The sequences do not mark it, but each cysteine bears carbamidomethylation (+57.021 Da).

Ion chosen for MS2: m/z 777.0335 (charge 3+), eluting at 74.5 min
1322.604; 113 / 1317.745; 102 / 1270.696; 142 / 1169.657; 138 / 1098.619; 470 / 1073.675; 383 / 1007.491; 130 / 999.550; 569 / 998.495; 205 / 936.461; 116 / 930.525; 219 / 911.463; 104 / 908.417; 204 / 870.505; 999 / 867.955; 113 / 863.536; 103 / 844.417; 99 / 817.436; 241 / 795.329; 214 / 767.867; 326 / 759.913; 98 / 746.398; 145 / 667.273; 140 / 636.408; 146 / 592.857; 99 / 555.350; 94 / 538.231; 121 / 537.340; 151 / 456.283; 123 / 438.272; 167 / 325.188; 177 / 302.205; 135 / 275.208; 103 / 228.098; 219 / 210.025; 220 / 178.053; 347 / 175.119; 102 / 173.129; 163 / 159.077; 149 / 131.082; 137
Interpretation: SMPHQEILAADEVLQESEM(ox)R
P(correct): 90%
Modified residues: oxidation on M19 | Calculated monoisotopic mass: 2328.0726 Da | Precursor mass error: +2.6 ppm | Cleavages seen: 8 of 19 | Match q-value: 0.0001 | From protein: Zinc finger protein 148 (ZNF148, Q9UQR1) | Observed mass: 2328.079 Da | Order taken from the database: S1-L8, A10-E12, S17-M19
Peak identities: 175.119 is y1; 538.231 is y4; 667.273 is y5; 795.329 is y6; 844.417 is y7-CH4SO; 908.417 is y7; 936.461 is b8; 1007.491 is b9; 1322.604 is b12
Probable second peptide in the scan: GIITAVEPSTPTVLR [z=2] - 456.283 is b5; 555.350 is b6; 870.505 is y8; 999.550 is y9; 1098.619 is y10; 1169.657 is y11; 1270.696 is y12

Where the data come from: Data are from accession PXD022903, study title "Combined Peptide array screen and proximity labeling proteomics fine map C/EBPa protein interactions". The origin of the sample is Homo sapiens. Sample conditions: strain: NB4; material: cells; extract: neutravidin pulldown of biotinylated proteins; method: BioID, label-free DDA, Q Exactive HF-X. Cleaved with trypsin. Ion dissociation was performed by HCD.